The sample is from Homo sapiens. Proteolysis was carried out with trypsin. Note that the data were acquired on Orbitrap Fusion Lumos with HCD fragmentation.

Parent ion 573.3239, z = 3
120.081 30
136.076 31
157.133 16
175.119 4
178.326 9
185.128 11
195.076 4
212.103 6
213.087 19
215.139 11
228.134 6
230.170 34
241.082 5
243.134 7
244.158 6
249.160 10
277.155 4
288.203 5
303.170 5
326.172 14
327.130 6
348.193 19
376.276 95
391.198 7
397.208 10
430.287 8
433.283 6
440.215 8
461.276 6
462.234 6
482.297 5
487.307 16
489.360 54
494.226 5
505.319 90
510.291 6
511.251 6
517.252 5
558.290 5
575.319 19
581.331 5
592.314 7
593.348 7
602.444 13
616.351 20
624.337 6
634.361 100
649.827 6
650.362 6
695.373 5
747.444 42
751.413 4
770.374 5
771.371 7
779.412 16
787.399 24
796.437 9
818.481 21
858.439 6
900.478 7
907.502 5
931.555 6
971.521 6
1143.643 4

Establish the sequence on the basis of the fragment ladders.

The neutral mass of the precursor (m/z 573.3239, 3+) is 1716.950 Da.

Start at 19.018 (water plus a proton) and follow the y series from the C-terminus:
y1 376.276: +357.258 = K(+229.16)
y2 505.319: +129.043 = E
y3 634.361: +129.042 = E
y4 747.444: +113.083 = L/I
y5 818.481: +71.037 = A
y(n) 1143.643: +325.162 = an unresolved gap
Step from the last y ion to MH+: 574.31 = an unresolved gap

Reading the b ions from the N-terminus, with a proton (1.007) as the start:
b2 185.128: +184.121 = a gap that may be A + L/I (this step gives no order)
b3 348.193: +163.065 = Y
b4 461.276: +113.083 = L/I
b5 575.319: +114.043 = N
b7 787.399: +212.080 = a gap that may be D + P (this step gives no order)
b8 900.478: +113.079 = L/I
b9 971.521: +71.043 = A

What the steps support is [184.121 Da]YLN[212.080 Da]LALEEK[+229.1629]; they leave the rest open. L = Leu or Ile.

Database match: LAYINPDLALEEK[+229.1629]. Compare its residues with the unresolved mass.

The gap of 184.121 is LA, calculated 184.121.
The gap of 212.080 is PD, calculated 212.080.
Whole peptide: calculated 1716.950 Da, measured 1716.950.

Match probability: 99%
Explained peaks: 376.28 is y1; 505.32 is y2; 634.36 is y3; 747.44 is y4; 818.48 is y5; 1143.64 is y8; 185.13 is b2; 348.19 is b3; 461.28 is b4; 575.32 is b5; 787.40 is b7; 900.48 is b8; 971.52 is b9; 487.31 is y2-H2O; 244.16 is y2-H2O++; 616.35 is y3-H2O; 558.29 is b5-NH3; 770.37 is b7-NH3; 157.13 is a2; 433.28 is a4; 212.10 is int(NP); 213.09 is int(PD); 215.14 is int(LE-CO); 228.13 is int(IN); 243.13 is int(LE); 249.16 is int(YI-CO); 277.16 is int(YI); 326.17 is int(PDL); 327.13 is int(NPD); 391.20 is int(YIN); 397.21 is int(PDLA); 440.22 is int(INPD); 462.23 is int(AYIN); 510.29 is int(PDLAL); 136.08 is imm Y; 230.17 is cleaved tag